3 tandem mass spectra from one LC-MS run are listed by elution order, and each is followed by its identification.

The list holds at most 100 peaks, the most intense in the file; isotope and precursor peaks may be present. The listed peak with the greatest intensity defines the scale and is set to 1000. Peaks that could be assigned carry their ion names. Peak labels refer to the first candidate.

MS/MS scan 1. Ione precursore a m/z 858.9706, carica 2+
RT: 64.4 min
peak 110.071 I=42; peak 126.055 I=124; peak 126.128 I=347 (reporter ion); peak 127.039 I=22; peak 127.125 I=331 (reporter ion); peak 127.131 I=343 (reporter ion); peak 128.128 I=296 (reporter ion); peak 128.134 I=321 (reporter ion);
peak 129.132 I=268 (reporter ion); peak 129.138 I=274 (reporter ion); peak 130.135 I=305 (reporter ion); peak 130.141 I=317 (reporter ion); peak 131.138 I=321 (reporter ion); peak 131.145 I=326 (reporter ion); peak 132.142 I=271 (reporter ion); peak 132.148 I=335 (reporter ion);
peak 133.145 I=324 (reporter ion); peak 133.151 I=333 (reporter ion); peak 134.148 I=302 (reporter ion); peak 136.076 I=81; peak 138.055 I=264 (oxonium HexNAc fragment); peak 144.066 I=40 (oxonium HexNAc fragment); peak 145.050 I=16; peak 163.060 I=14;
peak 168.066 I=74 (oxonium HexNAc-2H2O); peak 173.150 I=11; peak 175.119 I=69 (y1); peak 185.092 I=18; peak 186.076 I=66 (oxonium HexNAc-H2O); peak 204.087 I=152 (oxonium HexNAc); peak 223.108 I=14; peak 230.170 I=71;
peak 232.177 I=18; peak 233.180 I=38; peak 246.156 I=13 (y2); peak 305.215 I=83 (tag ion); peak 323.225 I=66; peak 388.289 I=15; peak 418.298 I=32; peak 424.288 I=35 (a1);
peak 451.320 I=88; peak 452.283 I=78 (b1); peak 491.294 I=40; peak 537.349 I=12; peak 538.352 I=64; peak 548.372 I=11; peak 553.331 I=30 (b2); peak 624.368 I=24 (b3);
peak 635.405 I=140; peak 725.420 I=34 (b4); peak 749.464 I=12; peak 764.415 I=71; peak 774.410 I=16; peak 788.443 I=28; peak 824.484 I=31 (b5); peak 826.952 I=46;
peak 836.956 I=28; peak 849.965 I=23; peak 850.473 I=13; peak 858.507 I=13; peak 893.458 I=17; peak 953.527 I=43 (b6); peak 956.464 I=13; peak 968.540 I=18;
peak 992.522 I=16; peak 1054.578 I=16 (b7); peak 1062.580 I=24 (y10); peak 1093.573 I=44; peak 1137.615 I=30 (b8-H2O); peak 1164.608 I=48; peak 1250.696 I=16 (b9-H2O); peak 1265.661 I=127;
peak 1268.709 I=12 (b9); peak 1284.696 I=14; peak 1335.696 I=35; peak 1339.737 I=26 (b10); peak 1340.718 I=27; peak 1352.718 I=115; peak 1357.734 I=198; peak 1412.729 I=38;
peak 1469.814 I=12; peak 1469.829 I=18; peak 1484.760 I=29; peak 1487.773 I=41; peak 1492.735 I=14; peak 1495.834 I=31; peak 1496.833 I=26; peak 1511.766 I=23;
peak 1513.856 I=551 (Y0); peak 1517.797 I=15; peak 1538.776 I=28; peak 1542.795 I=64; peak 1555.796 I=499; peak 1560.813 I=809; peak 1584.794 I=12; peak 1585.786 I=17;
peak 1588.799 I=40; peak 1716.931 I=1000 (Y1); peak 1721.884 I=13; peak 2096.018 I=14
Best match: [+304.2071]-FTATVETTIAR, carrying O-linked sugar of composition HexNAc1 (+203.079 Da) at an undetermined site [0.90]

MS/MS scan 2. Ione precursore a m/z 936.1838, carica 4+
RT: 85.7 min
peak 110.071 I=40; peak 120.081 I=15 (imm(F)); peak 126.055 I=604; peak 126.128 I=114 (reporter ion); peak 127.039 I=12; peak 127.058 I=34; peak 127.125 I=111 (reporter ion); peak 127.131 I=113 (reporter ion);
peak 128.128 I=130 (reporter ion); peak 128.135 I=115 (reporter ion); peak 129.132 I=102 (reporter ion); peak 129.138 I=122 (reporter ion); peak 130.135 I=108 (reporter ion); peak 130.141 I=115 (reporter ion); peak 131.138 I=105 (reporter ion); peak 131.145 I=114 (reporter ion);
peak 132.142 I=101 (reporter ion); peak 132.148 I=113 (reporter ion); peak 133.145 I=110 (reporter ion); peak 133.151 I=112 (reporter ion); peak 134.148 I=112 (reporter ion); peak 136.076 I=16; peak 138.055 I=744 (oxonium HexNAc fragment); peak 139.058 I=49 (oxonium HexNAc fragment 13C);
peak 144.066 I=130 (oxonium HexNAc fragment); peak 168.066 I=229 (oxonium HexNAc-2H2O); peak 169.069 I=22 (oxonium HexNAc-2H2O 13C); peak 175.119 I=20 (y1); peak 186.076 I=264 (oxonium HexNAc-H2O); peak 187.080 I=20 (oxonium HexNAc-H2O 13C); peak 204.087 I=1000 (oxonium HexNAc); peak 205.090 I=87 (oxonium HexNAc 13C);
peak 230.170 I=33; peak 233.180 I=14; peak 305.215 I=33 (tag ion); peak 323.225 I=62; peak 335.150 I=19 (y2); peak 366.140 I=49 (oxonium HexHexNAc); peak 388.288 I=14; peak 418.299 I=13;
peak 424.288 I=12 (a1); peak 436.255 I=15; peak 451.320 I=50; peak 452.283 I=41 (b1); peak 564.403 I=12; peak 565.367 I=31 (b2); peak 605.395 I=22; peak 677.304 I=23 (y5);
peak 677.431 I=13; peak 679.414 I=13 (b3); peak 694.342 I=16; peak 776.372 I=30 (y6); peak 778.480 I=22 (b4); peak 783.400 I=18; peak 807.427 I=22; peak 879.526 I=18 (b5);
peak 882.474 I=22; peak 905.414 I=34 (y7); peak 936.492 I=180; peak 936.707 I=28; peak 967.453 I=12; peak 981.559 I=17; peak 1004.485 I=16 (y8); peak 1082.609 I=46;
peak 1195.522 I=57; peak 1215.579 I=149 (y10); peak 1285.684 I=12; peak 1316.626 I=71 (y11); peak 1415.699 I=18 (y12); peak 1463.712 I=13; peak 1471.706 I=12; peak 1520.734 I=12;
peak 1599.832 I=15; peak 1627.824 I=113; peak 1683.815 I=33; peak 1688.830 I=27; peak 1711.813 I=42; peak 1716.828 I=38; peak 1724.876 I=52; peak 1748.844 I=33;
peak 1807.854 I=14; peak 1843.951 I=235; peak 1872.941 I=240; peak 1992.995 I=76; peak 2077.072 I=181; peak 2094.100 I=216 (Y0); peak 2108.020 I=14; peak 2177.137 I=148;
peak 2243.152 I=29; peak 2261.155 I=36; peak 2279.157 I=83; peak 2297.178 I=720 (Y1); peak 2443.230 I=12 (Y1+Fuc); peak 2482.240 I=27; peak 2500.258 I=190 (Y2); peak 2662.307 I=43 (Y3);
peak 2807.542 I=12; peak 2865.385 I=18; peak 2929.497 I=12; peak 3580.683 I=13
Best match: [+304.2071]-FLN[+1647.6132]VTPNVEVNVEC[+57.0215]R [0.90]
Matched intensity: 68%

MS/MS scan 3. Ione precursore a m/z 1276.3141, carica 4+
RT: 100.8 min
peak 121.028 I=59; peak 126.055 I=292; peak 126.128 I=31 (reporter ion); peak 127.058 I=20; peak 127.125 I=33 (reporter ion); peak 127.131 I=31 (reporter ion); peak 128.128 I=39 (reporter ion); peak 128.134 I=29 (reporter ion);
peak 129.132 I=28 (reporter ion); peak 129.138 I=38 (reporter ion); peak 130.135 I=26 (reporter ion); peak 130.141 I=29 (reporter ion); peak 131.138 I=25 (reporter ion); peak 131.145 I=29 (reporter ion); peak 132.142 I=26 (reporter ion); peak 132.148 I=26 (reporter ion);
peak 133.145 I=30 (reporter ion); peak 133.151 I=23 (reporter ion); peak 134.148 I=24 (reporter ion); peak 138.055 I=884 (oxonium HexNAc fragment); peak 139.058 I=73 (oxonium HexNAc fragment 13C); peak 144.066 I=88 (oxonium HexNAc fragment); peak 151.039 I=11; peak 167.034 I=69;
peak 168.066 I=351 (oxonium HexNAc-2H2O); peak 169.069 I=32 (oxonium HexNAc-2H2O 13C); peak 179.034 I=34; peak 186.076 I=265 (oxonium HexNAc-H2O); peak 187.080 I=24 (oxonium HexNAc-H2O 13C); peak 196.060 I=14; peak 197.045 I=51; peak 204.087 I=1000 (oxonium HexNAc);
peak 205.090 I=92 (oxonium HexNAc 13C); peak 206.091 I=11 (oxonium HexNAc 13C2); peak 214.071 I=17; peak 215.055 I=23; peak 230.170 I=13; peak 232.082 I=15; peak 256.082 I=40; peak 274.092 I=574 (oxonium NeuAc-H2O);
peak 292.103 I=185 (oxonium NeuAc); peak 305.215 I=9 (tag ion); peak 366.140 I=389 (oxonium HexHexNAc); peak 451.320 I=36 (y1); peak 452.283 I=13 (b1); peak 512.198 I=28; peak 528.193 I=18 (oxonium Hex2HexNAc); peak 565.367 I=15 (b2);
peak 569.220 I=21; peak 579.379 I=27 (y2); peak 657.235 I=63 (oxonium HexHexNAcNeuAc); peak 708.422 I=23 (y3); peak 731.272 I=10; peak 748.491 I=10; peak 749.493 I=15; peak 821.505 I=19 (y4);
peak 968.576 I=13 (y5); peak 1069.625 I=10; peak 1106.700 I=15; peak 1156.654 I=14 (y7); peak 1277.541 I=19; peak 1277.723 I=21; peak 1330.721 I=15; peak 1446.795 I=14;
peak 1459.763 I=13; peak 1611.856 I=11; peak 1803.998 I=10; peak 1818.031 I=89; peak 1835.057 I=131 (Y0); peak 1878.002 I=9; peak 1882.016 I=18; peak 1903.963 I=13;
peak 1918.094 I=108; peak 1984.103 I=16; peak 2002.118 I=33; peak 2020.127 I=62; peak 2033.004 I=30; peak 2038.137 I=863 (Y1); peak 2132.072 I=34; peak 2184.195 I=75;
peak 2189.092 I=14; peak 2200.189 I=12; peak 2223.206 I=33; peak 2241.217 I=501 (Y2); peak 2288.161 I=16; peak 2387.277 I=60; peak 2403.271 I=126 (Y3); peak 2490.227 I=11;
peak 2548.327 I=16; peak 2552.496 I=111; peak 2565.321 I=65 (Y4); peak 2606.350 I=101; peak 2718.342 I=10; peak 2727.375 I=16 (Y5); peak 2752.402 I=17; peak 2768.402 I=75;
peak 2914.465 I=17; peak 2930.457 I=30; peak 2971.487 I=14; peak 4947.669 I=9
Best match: [+304.2071]-FINSTFLEQK[+304.2071] carrying about 3267 Da of N-glycan of unsettled composition [0.90]

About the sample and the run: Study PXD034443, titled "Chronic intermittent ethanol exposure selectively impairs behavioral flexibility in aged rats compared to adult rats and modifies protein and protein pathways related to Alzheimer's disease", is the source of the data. The sample material stems from Rattus norvegicus. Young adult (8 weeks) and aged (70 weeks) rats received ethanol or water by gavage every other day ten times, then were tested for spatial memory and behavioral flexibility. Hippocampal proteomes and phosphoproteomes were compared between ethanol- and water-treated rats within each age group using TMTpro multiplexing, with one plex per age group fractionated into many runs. Sample conditions: material: hippocampus; time: young adult (8 weeks old at start); tmt mix: ethanol gavage and water gavage rats; fraction: 3. Digested with trypsin. The spectra were recorded on Q Exactive HF.